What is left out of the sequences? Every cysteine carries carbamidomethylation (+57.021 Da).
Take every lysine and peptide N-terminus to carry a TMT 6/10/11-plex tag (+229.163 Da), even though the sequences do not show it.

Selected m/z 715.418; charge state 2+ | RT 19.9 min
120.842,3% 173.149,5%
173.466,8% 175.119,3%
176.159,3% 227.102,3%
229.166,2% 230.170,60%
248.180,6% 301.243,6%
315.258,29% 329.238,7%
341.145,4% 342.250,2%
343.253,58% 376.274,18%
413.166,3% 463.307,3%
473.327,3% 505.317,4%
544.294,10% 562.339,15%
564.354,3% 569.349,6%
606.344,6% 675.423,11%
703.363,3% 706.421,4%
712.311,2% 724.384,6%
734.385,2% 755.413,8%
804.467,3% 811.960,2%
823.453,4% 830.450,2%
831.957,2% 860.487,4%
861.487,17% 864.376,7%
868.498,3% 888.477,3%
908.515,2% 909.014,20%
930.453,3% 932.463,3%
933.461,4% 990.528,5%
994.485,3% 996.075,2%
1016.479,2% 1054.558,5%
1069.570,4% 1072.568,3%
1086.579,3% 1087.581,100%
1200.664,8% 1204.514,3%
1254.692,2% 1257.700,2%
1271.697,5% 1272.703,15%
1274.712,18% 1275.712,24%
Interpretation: LPEGELGQ(deam)K - 99%
Chemical formula: C58[13C]8H110N12[15N]2O20 | Matched intensity: 61% | Bonds covered: 8 of 8 | Protein: Eukaryotic translation initiation factor 5A (CTHT_0029800, G0S8G5)
Matched peaks:
int(PE): 227.10
intact tag: 230.17
a1: 315.26
b1: 343.25
y1: 376.27
int(PEGE): 413.17
y2: 505.32
y8(2+): 544.29
y3: 562.34
b3: 569.35
y4: 675.42
b5: 755.41
y5: 804.47
y6: 861.49
b6: 868.50
y7: 990.53
b8: 1054.56
y8-H2O: 1069.57
y8: 1087.58

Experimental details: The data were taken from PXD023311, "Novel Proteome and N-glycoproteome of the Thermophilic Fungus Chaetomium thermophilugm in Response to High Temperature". This sample is of Thermochaetoides thermophila origin. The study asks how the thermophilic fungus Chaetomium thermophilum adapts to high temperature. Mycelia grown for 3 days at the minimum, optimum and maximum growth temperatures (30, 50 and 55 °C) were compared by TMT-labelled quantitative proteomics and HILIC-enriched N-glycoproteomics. Recorded for this sample: strain: CGMCC 3.17990; material: mycelium; medium: CCM medium; time: 3 days growth; temperature: 30, 50 and 55 °C mixed in one TMT set; fraction: 8. Proteins were cut into peptides with trypsin. MS/MS on Q Exactive Plus, fragmentation by HCD.